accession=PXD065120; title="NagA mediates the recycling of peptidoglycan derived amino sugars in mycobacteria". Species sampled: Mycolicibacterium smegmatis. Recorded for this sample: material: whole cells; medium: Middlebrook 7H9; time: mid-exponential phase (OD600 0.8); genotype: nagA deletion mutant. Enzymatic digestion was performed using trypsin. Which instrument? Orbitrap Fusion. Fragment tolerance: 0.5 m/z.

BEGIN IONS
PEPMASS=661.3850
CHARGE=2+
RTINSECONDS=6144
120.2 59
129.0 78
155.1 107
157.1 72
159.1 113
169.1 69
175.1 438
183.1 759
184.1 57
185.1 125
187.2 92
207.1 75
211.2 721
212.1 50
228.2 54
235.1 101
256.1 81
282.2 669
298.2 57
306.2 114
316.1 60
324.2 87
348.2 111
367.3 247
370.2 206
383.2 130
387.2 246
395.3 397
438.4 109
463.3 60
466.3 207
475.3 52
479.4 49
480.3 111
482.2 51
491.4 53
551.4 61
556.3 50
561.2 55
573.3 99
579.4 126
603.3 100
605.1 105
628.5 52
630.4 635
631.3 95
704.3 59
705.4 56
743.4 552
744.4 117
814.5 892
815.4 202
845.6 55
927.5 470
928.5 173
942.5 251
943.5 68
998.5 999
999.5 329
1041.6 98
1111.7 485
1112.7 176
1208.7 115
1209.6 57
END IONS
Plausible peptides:
1) LPIALALGWPDR | confident, 99%
Formula: C63H100N16O15
Matched intensity: 73%
Backbone bonds with an ion: 10 of 11
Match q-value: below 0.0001
From protein: 1-deoxy-D-xylulose 5-phosphate reductoisomerase (dxr, A0QVH7)
Taxon: Mycolicibacterium smegmatis
Observed mass: 1320.755 Da
Order not shown by the fragments: P10-D11
Explained peaks:
y1 +R: 175.1
y3 +PD: 387.2
y4 +W: 573.3
y5 +G: 630.4
y6 +L: 743.4
y7 +A: 814.5
y8 +L: 927.5
y9 +A: 998.5
y10 +I: 1111.7
y11 +P: 1208.7
y11^2: 605.1
b2 +LP: 211.2
b3 +I: 324.2
b4 +A: 395.3
b6 +LA: 579.4
y1-H2O: 157.1
y3-NH3: 370.2
b3-H2O: 306.2
b6-H2O: 561.2
a2: 183.1
a4: 367.3
a6: 551.4
Imm-W: 159.1
y5 iso1: 631.3
y6 iso1: 744.4
y7 iso1: 815.4
y8 iso1: 928.5
y9 iso1: 999.5
y10 iso1: 1112.7
y11 iso1: 1209.6